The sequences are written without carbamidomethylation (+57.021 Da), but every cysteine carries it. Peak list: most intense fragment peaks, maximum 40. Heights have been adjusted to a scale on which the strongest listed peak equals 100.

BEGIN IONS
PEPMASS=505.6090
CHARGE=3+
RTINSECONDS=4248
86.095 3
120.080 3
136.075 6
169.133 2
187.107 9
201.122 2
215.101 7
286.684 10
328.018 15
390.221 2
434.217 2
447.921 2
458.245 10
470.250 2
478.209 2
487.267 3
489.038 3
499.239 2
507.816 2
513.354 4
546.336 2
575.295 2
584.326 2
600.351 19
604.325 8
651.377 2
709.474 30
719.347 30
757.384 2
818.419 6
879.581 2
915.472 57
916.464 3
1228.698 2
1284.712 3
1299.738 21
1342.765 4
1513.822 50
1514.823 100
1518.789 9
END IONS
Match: FKNPIPVDGICVR
Confidence: 0.99
PTMs: only the fixed ones
Elemental formula: C68H111N19O18S
Calculated monoisotopic mass: 1513.8075 Da
Backbone bonds with an ion: 6 of 12
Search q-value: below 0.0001
Source protein: Aspartate-semialdehyde dehydrogenase (asd, A0A5E6MKE8)
Position in protein: 256-268
What each peak is: y3 at 434.217 | y5 at 604.325 | y6 at 719.347 | y7 at 818.419 | y8 at 915.472 | y8^2 at 458.245 | b4 at 487.267 | b5 at 600.351 | precursor at 1514.823 | Imm-L/I at 86.095 | Imm-F at 120.080

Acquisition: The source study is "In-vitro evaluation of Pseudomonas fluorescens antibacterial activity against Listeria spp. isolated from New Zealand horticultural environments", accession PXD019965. Sample organism: Pseudomonas fluorescens. Experimental condition: material: cells; medium: BHI broth; time: 24 h growth; extract: whole-cell lysate, tryptic digest. The sample was digested using trypsin. Acquisition was done on TripleTOF 6600.